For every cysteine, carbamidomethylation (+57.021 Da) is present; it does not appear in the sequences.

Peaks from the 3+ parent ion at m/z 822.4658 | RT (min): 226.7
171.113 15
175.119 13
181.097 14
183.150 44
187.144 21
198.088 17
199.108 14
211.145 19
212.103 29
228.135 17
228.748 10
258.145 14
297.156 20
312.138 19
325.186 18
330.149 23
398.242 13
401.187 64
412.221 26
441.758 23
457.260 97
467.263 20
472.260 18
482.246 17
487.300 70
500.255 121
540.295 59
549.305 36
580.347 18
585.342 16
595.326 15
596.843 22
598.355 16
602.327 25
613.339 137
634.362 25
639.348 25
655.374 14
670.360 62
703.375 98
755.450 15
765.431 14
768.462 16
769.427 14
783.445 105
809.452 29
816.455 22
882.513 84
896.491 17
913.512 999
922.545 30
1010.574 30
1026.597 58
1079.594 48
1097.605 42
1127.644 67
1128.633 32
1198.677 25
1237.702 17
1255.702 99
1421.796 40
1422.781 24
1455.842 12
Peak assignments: 175.119 (y1+); 487.300 (y4+); 602.327 (y5+); 703.375 (y6+); 816.455 (y7+); 913.512 (y8+); 457.260 (y8++); 1026.597 (y9+); 1127.644 (y10+); 1198.677 (y11+); 1255.702 (y12+); 199.108 (b2+); 330.149 (b3+); 401.187 (b4+); 500.255 (b5+); 613.339 (b6+); 670.360 (b7+); 783.445 (b8+); 882.513 (b9+); 1010.574 (b10+); 1097.605 (b11+); 896.491 (y8-NH3+); 1237.702 (y12-H2O+); 181.097 (b2-H2O+); 312.138 (b3-H2O+); 482.246 (b5-H2O+); 595.326 (b6-H2O+); 765.431 (b8-H2O+); 1079.594 (b11-H2O+); 1421.796 (b15-H2O+); 1422.781 (b15-NH3+); 171.113 (a2+); 472.260 (a5+); 585.342 (a6+); 755.450 (a8+); 183.150 (int IP-CO); 211.145 (int IP); 228.135 (int VQ); 258.145 (int SLG); 398.242 (int GLVQ)
Leading candidate: PTMAVIGLVQSLGATIPITDLQAR, probability 99%
Modified residues: none
Calculated monoisotopic mass: 2464.3723 Da
Error: +1.3 ppm
Bonds covered: 20 of 23
Order not fixed by the main ion series: P1-T2, L21-A23

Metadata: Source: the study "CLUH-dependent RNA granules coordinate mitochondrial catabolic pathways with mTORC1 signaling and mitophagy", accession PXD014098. Biological source: Mus musculus. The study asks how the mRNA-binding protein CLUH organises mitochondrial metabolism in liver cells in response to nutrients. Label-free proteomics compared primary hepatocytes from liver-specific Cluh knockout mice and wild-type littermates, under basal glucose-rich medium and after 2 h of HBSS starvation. Enzyme used for proteolysis: trypsin. Fragment spectra were generated by HCD and measured on Q Exactive.